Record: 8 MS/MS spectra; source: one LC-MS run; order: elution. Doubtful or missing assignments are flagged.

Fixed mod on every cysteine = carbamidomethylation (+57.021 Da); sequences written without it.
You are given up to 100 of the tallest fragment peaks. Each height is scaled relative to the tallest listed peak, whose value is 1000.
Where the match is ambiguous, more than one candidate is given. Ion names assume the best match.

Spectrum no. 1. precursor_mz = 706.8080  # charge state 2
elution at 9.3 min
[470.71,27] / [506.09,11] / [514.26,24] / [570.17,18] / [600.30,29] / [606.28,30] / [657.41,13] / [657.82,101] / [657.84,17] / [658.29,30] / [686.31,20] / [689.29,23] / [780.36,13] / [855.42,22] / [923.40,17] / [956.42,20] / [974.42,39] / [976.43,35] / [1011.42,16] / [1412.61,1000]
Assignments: none made
Putative peptide: unassigned

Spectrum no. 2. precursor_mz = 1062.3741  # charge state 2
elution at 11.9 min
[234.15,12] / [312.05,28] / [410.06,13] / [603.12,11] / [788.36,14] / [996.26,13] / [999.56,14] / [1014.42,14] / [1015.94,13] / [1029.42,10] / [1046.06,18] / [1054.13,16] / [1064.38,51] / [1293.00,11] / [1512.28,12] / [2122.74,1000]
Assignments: none made
Putative peptide: none found

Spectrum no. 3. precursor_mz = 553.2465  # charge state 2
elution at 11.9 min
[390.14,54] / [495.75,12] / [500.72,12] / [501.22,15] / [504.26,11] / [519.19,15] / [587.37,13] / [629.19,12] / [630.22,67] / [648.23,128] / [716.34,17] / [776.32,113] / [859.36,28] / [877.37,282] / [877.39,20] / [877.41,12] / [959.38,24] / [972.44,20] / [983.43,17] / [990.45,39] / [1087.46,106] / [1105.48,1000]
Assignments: {"1105.48": "precursor", "877.37": "y6", "648.23": "y4", "776.32": "y5", "630.22": "y4-H2O", "390.14": "y2", "990.45": "y7", "859.36": "y6-H2O", "959.38": "b7", "972.44": "y7-H2O", "716.34": "b6", "519.19": "y3"}
Putative peptide: DITKEEY[Phospho]K [almost certain, 98%]

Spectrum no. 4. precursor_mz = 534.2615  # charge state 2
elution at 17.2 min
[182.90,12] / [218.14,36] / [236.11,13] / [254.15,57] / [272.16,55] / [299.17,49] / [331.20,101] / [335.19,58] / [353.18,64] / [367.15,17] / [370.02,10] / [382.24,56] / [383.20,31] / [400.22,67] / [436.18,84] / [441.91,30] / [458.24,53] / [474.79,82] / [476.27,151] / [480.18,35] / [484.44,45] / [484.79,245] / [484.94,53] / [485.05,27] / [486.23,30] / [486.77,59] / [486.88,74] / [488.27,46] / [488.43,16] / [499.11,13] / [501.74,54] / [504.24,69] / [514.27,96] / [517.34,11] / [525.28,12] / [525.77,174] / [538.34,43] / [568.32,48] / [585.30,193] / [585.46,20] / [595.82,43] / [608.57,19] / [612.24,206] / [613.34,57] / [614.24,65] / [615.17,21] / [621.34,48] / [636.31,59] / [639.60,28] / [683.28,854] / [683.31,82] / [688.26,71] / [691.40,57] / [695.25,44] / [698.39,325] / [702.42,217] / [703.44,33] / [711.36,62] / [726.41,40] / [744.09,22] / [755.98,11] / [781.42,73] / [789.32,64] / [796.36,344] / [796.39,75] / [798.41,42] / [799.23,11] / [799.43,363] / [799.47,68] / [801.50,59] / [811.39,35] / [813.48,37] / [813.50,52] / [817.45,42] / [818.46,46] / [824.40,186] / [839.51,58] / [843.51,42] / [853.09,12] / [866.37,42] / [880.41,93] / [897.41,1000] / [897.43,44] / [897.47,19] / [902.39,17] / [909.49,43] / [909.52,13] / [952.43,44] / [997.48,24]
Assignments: none made
Putative peptide: no peptide assigned

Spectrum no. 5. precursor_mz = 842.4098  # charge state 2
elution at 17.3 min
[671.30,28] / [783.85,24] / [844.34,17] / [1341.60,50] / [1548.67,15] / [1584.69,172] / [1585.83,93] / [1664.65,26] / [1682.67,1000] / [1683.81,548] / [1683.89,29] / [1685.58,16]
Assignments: none made
Putative peptide: unassigned

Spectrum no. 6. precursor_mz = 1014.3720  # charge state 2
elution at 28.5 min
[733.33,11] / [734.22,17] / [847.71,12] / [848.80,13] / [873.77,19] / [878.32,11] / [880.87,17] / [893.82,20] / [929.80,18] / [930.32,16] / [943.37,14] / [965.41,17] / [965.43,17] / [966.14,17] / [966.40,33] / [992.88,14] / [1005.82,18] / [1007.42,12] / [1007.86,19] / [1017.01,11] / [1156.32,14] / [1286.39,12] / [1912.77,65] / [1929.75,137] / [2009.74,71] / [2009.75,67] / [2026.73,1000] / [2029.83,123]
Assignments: {"965.43": "y8"}
Putative peptide: CDCSHADGCHPTTGHCR [about even, 60%]; something unlisted [about even, 40%]

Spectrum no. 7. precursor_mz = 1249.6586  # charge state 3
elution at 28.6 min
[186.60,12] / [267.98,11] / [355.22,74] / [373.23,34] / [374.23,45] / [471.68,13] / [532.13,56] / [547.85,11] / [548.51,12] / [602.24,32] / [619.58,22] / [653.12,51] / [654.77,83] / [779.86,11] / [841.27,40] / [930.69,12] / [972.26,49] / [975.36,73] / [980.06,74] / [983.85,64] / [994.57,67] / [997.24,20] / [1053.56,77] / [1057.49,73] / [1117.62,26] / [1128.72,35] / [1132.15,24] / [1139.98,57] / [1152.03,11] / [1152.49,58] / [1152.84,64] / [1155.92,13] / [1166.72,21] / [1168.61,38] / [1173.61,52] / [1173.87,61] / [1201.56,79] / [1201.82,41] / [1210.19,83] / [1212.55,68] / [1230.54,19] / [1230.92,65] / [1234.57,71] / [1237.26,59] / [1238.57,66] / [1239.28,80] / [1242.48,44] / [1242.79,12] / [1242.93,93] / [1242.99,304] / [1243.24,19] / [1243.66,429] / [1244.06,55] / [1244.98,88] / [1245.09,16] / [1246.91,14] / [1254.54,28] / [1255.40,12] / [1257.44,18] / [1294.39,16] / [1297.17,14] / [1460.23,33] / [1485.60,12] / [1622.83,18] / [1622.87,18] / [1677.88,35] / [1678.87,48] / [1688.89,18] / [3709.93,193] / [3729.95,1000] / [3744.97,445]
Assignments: none made
Putative peptide: no confident match

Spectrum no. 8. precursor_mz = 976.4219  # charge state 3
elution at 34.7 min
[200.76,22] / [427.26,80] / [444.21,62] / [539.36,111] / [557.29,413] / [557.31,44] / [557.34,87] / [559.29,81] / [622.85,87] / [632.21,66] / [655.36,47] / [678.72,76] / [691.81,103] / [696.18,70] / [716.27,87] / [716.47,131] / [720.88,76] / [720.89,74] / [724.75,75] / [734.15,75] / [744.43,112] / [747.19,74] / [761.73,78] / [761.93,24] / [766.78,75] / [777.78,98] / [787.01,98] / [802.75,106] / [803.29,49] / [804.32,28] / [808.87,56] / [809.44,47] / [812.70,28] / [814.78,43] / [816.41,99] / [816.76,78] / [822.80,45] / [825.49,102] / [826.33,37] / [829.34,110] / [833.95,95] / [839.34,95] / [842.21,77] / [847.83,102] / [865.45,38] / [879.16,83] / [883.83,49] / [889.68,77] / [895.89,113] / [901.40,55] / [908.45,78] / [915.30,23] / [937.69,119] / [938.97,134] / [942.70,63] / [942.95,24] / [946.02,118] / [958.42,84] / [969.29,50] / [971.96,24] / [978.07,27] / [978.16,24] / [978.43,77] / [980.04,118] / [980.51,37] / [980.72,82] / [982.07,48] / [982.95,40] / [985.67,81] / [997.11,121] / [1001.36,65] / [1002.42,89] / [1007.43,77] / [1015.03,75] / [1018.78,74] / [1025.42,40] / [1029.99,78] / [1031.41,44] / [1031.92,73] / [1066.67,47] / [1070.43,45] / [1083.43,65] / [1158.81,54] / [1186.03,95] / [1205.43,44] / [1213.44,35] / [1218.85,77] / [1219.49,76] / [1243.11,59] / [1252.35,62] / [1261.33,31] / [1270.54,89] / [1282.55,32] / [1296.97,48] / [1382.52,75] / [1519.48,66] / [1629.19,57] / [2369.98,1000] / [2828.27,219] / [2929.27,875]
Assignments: none made
Putative peptide: no confident match

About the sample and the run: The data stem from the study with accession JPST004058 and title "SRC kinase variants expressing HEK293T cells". Species sampled: Homo sapiens. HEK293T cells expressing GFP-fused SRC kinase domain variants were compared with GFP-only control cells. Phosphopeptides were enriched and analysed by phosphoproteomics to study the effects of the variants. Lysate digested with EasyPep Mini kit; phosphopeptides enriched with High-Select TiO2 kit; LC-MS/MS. The sample: strain: HEK293T; material: cell lysate; extract: TiO2 phosphopeptide enrichment. Enzyme: trypsin.